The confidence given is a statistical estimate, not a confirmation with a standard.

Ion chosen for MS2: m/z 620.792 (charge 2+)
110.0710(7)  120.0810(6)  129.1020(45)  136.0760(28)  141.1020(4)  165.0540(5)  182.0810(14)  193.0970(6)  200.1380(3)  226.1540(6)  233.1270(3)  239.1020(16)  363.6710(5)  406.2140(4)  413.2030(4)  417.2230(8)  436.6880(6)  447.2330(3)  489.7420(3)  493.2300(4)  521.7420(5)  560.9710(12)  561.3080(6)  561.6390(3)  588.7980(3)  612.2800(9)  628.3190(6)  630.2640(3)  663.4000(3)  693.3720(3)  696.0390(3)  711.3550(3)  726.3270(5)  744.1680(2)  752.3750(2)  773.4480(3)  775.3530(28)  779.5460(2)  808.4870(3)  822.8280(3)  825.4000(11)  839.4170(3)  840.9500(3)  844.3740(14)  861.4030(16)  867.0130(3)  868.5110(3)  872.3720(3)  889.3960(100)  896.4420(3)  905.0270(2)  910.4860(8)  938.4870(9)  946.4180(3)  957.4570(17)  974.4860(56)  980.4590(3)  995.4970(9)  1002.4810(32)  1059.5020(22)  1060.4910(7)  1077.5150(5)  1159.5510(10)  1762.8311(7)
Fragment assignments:
182.0810,y1 +Y
239.1020,y2 +G
980.4590,y8
1077.5150,y9 +P
417.2230,b3 +YPR
628.3190,b5 +PN
775.3530,b6 +M[Oxidation]
889.3960,b7 +N
1002.4810,b8 +L
1059.5020,b9 +G
1060.4910,y9-NH3
711.3550,b6-CH4SO
825.4000,b7-CH4SO
872.3720,b7-NH3
436.6880,b7-NH3²⁺
938.4870,b8-CH4SO
493.2300,b8-NH3²⁺
995.4970,b9-CH4SO
521.7420,b9-NH3²⁺
233.1270,a2
861.4030,a7
974.4860,a8
612.2800,precursor-NH3²⁺
136.0760,imm(Y)
Leading candidate: YPRPNM[Oxidation]NLGY
How sure: 99%
Modified residues: oxidation on M6; Formula: C55H81N15O16S; Matched intensity: 64%; Bonds covered: 8 of 9

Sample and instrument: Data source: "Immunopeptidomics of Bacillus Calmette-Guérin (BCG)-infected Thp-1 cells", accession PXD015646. Recorded for this sample: organism: Homo sapiens infected with Mycobacterium bovis BCG; strain: THP-1; material: macrophage-like cells (PMA-differentiated); treatment: infection with BCG-GFP; extract: HLA class I-bound peptides (W6/32 immunoprecipitation); fraction: pooled even HPLC fractions. Protease: none. Mass spectrometer: Orbitrap Fusion Lumos.